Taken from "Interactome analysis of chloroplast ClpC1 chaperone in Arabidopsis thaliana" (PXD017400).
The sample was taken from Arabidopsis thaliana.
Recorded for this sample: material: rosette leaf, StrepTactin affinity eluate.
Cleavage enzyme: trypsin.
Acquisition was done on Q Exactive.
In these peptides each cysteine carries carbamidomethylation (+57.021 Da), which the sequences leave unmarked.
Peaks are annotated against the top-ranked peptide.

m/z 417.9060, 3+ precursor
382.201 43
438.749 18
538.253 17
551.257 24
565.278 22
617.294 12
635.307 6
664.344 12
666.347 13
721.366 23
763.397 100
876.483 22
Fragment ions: 538.253 (y4), 666.347 (y5), 763.397 (y6), 382.201 (y6++), 876.483 (y7), 438.749 (y7++), 617.294 (internal PKDFE)
Assignment: YVILPKDFEK
Estimated probability: 90%
Runners-up: -
Mods: none; Explained intensity: 72%; Bonds covered: 4 of 9; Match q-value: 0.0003; Precursor neutral mass: 1250.696 Da; Order taken from the database: Y1-I3, D7-K10